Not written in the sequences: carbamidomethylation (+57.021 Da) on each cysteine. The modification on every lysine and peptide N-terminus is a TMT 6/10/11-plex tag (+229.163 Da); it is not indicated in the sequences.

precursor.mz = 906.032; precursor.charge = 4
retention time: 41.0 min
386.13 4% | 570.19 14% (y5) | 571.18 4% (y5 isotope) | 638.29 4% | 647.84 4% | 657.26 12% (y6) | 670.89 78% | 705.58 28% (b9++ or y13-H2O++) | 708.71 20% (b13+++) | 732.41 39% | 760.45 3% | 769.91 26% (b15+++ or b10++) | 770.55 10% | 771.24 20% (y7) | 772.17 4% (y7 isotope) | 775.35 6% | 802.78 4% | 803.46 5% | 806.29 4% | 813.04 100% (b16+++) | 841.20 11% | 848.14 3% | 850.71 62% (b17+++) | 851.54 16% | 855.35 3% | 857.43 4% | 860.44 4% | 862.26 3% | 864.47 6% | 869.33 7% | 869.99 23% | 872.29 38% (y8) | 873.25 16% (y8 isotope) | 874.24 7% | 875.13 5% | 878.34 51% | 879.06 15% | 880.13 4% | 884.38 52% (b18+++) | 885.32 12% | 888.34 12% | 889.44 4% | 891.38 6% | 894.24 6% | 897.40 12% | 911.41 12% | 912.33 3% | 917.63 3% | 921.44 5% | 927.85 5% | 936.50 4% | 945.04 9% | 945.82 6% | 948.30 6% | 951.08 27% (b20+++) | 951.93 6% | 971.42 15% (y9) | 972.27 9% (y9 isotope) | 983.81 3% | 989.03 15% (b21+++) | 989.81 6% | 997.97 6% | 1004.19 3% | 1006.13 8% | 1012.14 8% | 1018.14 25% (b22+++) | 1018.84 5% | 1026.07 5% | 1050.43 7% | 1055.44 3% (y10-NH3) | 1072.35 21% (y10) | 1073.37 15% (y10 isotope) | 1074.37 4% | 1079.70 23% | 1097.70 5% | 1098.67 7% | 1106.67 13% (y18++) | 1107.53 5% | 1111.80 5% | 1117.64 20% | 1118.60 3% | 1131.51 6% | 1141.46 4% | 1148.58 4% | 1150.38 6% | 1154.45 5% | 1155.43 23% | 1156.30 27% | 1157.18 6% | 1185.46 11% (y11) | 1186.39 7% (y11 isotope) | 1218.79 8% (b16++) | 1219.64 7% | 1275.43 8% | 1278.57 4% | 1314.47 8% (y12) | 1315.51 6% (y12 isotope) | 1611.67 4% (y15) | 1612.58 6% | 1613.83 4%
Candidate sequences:
* GVPELVLKDQKDIALEITVTNSPSNPR, 99%
Elemental formula: C152[13C]12H277N38[15N]3O49
Calculated monoisotopic mass: 3620.0757 Da
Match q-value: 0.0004
Source protein: Integrin alpha-6 (ITGA6, P23229)
Residues: 699-725

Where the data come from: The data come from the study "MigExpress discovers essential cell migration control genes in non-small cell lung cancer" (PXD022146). Source organism: Homo sapiens. Sample details: material: cultured cells (cell lysate); medium: RPMI with 10% FBS. Protease: trypsin. Instrument: Orbitrap Fusion Lumos; fragmentation: CID. Expect fragment mass errors of up to 0.5 m/z.